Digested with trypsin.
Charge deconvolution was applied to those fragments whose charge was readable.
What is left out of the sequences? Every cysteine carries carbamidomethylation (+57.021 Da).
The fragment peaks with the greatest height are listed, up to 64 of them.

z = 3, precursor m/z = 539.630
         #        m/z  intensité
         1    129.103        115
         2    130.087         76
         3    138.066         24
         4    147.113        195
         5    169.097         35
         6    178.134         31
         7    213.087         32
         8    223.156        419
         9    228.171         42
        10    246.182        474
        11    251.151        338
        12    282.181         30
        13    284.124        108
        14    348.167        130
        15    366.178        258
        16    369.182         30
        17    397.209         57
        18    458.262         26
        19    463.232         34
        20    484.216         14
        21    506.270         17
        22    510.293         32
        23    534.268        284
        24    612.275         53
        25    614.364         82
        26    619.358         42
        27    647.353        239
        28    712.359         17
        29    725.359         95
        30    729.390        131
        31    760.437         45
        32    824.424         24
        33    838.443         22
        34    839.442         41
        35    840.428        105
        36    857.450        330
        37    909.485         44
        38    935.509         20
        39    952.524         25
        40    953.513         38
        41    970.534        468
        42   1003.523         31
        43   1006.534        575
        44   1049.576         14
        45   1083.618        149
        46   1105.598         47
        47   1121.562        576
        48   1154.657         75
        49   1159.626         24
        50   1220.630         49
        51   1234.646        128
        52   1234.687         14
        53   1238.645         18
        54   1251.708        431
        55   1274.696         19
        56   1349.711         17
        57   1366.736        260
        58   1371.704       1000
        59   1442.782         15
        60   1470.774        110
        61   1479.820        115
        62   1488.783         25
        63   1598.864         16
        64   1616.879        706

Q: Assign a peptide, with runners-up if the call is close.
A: HIDPAILQDRPDVK
Match confidence: 0.99
Close rivals: none in contention

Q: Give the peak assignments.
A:
| m/z | ion |
|---|---|
| 147.113 | y1 +K |
| 246.182 | y2 +V |
| 458.262 | y4 +PD |
| 614.364 | y5 +R |
| 729.390 | y6 +D |
| 857.450 | y7 +Q |
| 970.534 | y8 +L |
| 1083.618 | y9 +I |
| 1154.657 | y10 +A |
| 1251.708 | y11 +P |
| 1366.736 | y12 +D |
| 1479.820 | y13 +I |
| 251.151 | b2 +HI |
| 366.178 | b3 +D |
| 463.232 | b4 +P |
| 534.268 | b5 +A |
| 647.353 | b6 +I |
| 760.437 | b7 +L |
| 1003.523 | b9 +QD |
| 1159.626 | b10 +R |
| 1371.704 | b12 +PD |
| 1470.774 | b13 +V |
| 129.103 | y1-H2O |
| 130.087 | y1-NH3 |
| 228.171 | y2-H2O |
| 712.359 | y6-NH3 |
| 839.442 | y7-H2O |
| 840.428 | y7-NH3 |
| 952.524 | y8-H2O |
| 953.513 | y8-NH3 |
| 1234.687 | y11-NH3 |
| 1349.711 | y12-NH3 |
| 348.167 | b3-H2O |
| 223.156 | a2 |
| 506.270 | a5 |
| 619.358 | a6 |
| 1442.782 | a13 |
| 1616.879 | precursor |
| 169.097 | int(PA) |
| 213.087 | int(DP) |
| 282.181 | int(PAI) |
| 284.124 | int(DPA) |
| 397.209 | int(IDPA) |
| 484.216 | int(DRPD) |

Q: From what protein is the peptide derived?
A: Laccase-5 (LOC113491714, A0A7E5V8N8, Trichoplusia ni), residues 522 to 535.

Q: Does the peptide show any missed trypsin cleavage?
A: The peptide contains none.

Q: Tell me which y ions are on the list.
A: y1, y2, y4, y5, y6, y7, y8, y9, y10, y11, y12 and y13.

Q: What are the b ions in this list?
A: b2, b3, b4, b5, b6, b7, b9, b10, b12 and b13.